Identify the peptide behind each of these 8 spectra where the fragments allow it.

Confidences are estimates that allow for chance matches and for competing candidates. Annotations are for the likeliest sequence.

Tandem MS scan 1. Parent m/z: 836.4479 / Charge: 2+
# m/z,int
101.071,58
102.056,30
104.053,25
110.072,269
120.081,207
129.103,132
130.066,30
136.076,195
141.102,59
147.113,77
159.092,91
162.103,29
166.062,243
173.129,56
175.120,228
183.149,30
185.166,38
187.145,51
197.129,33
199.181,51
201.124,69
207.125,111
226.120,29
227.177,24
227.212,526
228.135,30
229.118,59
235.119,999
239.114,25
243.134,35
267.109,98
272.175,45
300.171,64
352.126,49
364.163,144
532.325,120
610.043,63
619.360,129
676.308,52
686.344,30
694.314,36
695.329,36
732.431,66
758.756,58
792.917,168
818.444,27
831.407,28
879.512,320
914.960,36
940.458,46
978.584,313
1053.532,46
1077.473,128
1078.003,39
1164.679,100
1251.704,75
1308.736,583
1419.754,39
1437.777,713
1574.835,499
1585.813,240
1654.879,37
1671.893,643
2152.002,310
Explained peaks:
imm(E)	102.056
imm(H)	110.072
imm(F)	120.081
internal LS-CO	173.129
y1	175.120
internal LS	201.124
a2	207.125
b2	235.119
internal HE-CO	239.114
internal HE	267.109
b3	364.163
y4	532.325
y5	619.360
b7-H2O	676.308
b7	694.314
y7	879.512
b9	940.458
y8	978.584
b10	1053.532
y10	1164.679
y11	1251.704
y12	1308.736
y13-H2O	1419.754
y13	1437.777
y14	1574.835
p	1671.893
Leading candidate: PHEGSSVVFLSPIFR
How sure: confident
Mods: none | Formula: C78H118N20O21 | Precursor error: +1.9 ppm | Precursor neutral mass: 1670.881 Da | Specificity: one end was not made by the enzyme

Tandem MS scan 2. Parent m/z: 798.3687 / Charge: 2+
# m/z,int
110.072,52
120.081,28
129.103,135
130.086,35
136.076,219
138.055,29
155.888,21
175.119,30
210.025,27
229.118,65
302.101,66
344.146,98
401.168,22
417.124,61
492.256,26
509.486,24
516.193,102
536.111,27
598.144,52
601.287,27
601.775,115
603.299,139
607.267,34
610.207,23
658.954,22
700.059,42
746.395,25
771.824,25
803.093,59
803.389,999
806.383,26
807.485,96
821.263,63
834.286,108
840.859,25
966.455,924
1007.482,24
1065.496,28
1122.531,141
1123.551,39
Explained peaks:
imm(Y)	136.076
y1	175.119
b2	229.118
internal DEG	302.101
b3	344.146
internal DEGV	401.168
internal DDEG	417.124
y5	607.267
y7	803.389
y8	966.455
y10	1122.531
Leading candidate: IDDEGVYPVSSEER with an M+1 precursor
How sure: confident
Mods: none | Formula: C67H103N17O28 | Protein match: Plastid-encoded RNA polymerase subunit alpha (Tb03.5L5.710, Q580S5) | Protein's organism: Trypanosoma brucei | Precursor neutral mass: 1594.723 Da (M+1 peak)

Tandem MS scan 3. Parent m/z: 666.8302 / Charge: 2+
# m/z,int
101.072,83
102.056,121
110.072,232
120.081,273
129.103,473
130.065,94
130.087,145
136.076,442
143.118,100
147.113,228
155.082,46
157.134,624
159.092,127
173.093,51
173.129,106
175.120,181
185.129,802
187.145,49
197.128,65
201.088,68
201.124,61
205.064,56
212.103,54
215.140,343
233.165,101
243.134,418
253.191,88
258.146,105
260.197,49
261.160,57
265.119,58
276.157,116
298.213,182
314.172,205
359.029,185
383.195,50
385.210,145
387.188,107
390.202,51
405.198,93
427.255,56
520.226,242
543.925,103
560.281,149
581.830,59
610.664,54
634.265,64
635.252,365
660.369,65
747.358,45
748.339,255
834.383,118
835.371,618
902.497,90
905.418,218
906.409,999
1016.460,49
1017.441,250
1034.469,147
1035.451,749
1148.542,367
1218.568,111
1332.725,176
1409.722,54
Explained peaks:
imm(E)	102.056
y1-H2O	129.103
y1-NH3	130.087
y1	147.113
a2	157.134
internal EA-CO	173.093
internal SL-CO	173.129
b2	185.129
internal EA	201.088
internal SL	201.124
internal IE-CO	215.140
internal IE	243.134
y2-H2O	258.146
y2	276.157
b3	298.213
internal AIE	314.172
internal AIEA	385.210
y3-H2O	387.188
y3	405.198
b4	427.255
y4	520.226
y5	635.252
y6	748.339
y7	835.371
y8	906.409
y9-H2O	1017.441
y9	1035.451
y10	1148.542
Leading candidate: LAIEASLN(deam)DEEK
How sure: confident
Mods: deamidation on N8 | Formula: C56H93N13O24 | Precursor error: +0.2 ppm | Protein match: Cilia- and flagella-associated protein 36 (Tb10.70.1130, Q38B23) | Protein's organism: Trypanosoma brucei | Precursor neutral mass: 1331.646 Da

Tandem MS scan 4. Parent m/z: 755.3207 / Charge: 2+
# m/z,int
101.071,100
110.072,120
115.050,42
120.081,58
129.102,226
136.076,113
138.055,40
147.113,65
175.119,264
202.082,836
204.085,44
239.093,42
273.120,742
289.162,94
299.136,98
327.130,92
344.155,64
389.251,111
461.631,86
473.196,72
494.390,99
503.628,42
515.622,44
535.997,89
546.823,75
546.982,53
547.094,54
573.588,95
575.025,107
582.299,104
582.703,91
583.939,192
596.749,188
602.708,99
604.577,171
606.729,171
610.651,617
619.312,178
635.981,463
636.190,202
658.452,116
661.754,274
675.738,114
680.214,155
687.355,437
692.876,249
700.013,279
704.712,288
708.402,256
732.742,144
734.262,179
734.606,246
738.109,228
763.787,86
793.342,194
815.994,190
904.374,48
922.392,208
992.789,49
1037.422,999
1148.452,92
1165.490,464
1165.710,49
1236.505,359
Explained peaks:
imm(Q)	101.071
y1	175.119
b2	202.082
b3	273.120
b4-NH3	327.130
b4	344.155
y3	389.251
y6	793.342
y7-H2O	904.374
y7	922.392
y8	1037.422
y9-NH3	1148.452
y9	1165.490
y10	1236.505
Leading candidate: SNAAQDEC(cam)EDTLR with an M+1 precursor
How sure: confident
Mods: carbamidomethylation on C8 | Formula: C57H93N19O27S | Protein match: EF-hand domain-containing protein (Tb09.160.3020, Q38F99) | Protein's organism: Trypanosoma brucei | Precursor neutral mass: 1508.627 Da (M+1 peak)

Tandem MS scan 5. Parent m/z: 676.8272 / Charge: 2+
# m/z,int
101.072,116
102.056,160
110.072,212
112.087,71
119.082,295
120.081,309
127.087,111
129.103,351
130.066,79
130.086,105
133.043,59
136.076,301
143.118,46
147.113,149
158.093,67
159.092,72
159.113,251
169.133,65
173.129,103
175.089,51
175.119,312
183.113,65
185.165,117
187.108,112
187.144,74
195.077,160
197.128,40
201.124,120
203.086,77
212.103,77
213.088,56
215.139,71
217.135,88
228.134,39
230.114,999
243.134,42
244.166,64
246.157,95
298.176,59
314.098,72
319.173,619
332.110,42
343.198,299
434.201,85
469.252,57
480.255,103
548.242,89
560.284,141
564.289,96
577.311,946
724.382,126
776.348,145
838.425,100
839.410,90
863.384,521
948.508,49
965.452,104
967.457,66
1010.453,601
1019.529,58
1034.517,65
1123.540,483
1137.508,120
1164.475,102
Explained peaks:
imm(Q)	101.072
imm(E)	102.056
imm(R-NH3)	112.087
imm(F)	120.081
y1-NH3	158.093
internal SV-CO	159.113
y1	175.119
internal SV	187.108
b2-H2O	212.103
b2-NH3	213.088
b2	230.114
y3	319.173
b3	343.198
y4	434.201
y5	548.242
y7	776.348
y8	863.384
y9	1010.453
y10	1123.540
Leading candidate: TQLFSVENN(deam)SGR
How sure: confident
Mods: deamidation on N9 | Formula: C56H89N17O22 | Precursor error: +2.2 ppm | Protein match: Clathrin heavy chain (Tb10.70.0830, Q38B01) | Protein's organism: Trypanosoma brucei | Precursor neutral mass: 1351.640 Da

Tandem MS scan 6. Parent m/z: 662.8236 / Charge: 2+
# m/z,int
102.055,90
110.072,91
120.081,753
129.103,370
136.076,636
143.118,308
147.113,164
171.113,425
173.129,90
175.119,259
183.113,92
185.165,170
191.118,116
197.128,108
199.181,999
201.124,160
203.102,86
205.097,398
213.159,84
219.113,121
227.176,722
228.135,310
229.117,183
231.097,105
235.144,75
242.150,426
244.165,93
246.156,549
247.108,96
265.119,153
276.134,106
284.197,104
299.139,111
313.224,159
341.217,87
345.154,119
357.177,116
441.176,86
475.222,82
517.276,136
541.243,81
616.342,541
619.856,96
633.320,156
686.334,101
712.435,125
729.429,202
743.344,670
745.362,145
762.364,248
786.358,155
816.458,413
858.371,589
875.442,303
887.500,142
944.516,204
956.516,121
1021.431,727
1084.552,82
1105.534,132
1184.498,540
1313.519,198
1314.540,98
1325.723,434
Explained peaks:
imm(E)	102.055
imm(F)	120.081
y1	175.119
a2	191.118
b2	219.113
y5	633.320
y6	762.364
y7	875.442
y9	1105.534
Leading candidate: FATELESLEER with an M+1 precursor
How sure: leaning
Precursor neutral mass: 1323.633 Da (M+1 peak)

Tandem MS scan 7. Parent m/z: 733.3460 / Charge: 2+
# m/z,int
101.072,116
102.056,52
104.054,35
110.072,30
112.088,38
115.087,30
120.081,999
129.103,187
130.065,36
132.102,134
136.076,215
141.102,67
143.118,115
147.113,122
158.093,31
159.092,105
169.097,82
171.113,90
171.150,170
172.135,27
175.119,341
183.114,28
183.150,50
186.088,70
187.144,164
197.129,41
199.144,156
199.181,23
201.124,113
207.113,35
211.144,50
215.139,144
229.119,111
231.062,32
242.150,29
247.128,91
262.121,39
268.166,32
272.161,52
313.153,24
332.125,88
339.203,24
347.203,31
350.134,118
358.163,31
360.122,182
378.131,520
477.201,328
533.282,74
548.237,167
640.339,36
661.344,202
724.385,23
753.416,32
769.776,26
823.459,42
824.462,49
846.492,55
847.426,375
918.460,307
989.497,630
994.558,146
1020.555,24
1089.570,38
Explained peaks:
imm(Q)	101.072
imm(R-NH3)	112.088
imm(F)	120.081
internal VA-CO	143.118
y1-NH3	158.093
imm(W)	159.092
internal VA	171.113
y1	175.119
b2	231.062
internal VAA	242.150
y3	347.203
a3	350.134
b3-H2O	360.122
b3	378.131
b4	477.201
y4	533.282
b5	548.237
y5	661.344
y6	847.426
y7	918.460
y8	989.497
Leading candidate: (fo)-DSFVAAWQWATR
How sure: tentative
Other contenders: DS(fo)FVAAWQWATR (doubtful)
Protein match: Elongation factor 2 (Tb10.70.2650, Q38BE4) | Protein's organism: Trypanosoma brucei | Precursor neutral mass: 1464.677 Da

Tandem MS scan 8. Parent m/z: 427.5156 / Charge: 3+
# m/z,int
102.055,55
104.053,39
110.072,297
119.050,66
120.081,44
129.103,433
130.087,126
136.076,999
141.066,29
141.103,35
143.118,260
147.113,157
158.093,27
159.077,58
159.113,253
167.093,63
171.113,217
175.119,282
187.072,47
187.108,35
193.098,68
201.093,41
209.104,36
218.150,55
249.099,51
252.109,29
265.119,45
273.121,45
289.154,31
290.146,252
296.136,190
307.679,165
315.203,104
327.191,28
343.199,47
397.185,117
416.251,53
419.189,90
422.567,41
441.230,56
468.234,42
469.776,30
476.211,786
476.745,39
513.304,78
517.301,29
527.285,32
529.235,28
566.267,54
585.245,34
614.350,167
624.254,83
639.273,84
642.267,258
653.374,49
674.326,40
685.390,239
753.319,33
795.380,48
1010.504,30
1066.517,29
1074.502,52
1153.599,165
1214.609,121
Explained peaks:
imm(E)	102.055
imm(M)	104.053
imm(H)	110.072
imm(Y)	136.076
y1-NH3	158.093
b1	159.077
y1	175.119
internal GE	187.072
y3-H2O++	201.093
y2-NH3	273.121
y2	290.146
b2	296.136
b3	397.185
y3	419.189
y4	476.211
b5	585.245
b6-H2O	624.254
y5	639.273
b6	642.267
y7	753.319
Leading candidate: (cam)-THTMGGYGEDR
How sure: tentative
Other contenders: TH(cam)TMGGYGEDR (tentative)
Protein match: Kinesin-like protein (Tb10.61.1750, Q388B7) | Protein's organism: Trypanosoma brucei | Precursor neutral mass: 1279.525 Da

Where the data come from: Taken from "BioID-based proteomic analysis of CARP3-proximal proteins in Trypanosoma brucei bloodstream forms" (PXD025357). Organism: Trypanosoma brucei. Enzyme used for proteolysis: trypsin. Instrument used: Q Exactive. The software merged each recognised isotope cluster into one peak at charge 1.